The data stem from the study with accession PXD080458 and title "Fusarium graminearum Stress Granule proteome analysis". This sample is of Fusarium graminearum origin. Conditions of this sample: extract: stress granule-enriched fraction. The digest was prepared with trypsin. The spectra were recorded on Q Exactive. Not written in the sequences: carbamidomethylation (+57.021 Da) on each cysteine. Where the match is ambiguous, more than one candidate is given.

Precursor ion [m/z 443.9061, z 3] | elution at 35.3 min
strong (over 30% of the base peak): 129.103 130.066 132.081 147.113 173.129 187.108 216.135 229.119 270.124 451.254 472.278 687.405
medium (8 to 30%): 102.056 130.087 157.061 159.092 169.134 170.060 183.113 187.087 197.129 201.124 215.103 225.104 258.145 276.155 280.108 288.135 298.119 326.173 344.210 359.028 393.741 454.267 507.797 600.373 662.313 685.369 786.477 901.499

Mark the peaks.
147.113	y1
276.155	y2
472.278	y4
600.373	y5
687.405	y6
344.210	y6(2+)
786.477	y7
393.741	y7(2+)
901.499	y8
451.254	y8(2+)
507.797	y9(2+)
129.103	y1-H2O
130.087	y1-NH3
258.145	y2-H2O
454.267	y4-H2O
298.119	b2-H2O
102.056	a1
288.135	a2
169.134	internal PV-CO
187.108	internal VS
197.129	internal PV
201.124	internal LD-CO
215.103	internal DV
216.135	internal SK
229.119	internal LD
326.173	internal PVE
159.092	imm W

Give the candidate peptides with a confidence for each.
EWLDVSKPVEK - 0.99

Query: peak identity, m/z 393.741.
The peak at m/z 393.741 comes from y7(2+), that is, the last 7 residues (VSKPVEK), charge 2+.

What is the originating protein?
3-dehydrosphinganine reductase (MDCFG202_LOCUS409306, A0A9N8RJP3, Gibberella zeae), residues 187 to 197 (shared; other genes: 1).

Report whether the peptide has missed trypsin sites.
No.

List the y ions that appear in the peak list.
y1, y2, y4, y5, y6, y7, y8 and y9.